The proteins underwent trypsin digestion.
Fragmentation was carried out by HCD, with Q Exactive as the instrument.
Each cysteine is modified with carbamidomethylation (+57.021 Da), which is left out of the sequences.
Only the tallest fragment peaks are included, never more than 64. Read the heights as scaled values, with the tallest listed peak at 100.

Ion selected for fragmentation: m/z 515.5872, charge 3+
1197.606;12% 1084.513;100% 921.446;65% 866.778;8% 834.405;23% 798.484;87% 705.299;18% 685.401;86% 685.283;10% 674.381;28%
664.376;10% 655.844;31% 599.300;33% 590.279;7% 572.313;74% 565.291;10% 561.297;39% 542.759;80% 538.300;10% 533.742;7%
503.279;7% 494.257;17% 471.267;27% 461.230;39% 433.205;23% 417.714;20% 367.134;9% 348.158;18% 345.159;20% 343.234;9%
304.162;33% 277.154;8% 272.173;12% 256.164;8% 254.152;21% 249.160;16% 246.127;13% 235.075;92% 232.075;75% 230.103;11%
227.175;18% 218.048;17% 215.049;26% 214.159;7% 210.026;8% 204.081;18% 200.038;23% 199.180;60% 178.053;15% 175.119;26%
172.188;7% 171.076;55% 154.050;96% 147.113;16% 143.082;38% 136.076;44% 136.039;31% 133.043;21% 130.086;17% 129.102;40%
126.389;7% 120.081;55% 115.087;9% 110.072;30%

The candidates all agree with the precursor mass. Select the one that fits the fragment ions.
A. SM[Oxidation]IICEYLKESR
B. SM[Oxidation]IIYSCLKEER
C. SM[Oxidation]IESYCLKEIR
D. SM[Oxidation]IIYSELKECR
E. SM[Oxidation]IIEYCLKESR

B. Matching the b and y ions to the spectrum gives 8 for A, 16 for B, 6 for C, 12 for D and 9 for E.

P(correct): 0.99
Fragment ions: y1 = 175.119, y2 = 304.162, y3 = 433.205, y4 = 561.297, y5 = 674.381, y6 = 834.405, y6²⁺ = 417.714, y7 = 921.446, y7²⁺ = 461.230, y8 = 1084.513, y8²⁺ = 542.759, y9 = 1197.606, y9²⁺ = 599.300, y10²⁺ = 655.844, b2 = 235.075, b3 = 348.158, b2-CH4SO = 171.076, precursor-CH4SO³⁺ = 494.257, imm. C(cam) = 133.043, imm. Y = 136.076